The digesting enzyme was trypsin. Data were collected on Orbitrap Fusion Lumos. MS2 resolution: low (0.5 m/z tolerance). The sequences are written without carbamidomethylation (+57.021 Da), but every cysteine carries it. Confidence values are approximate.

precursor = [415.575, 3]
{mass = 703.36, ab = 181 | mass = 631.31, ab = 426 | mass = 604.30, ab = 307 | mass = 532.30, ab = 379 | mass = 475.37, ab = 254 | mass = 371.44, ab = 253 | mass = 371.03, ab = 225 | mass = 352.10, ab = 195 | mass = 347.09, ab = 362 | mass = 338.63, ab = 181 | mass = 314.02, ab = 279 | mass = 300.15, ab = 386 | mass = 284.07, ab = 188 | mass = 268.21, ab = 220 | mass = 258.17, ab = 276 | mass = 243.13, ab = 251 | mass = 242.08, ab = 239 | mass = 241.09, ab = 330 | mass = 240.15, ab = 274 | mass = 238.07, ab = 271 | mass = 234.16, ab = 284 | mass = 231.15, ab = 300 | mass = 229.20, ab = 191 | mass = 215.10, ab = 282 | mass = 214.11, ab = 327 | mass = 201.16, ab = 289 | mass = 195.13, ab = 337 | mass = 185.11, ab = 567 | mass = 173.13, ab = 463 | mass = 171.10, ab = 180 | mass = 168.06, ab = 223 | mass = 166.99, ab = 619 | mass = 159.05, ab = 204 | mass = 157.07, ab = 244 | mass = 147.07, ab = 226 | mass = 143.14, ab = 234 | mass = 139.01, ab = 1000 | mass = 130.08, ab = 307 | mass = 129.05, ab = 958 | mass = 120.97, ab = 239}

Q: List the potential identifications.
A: VIEEAVEKLSK
Conf.: 99%

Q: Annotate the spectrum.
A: [(129.05, "y1-H2O"), (147.07, "y1"), (185.11, "a2"), (195.13, "b2-H2O"), (234.16, "y2"), (347.09, "y3"), (352.10, "y6^2"), (475.37, "y4"), (604.30, "y5"), (703.36, "y6")]

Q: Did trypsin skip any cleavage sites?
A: The enzyme failed to cut after K8, giving a count of 1.

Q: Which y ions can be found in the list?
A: y1, y2, y3, y4, y5 and y6.

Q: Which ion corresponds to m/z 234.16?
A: The m/z 234.16 peak is y2, meaning the last 2 residues (SK), charge 1+.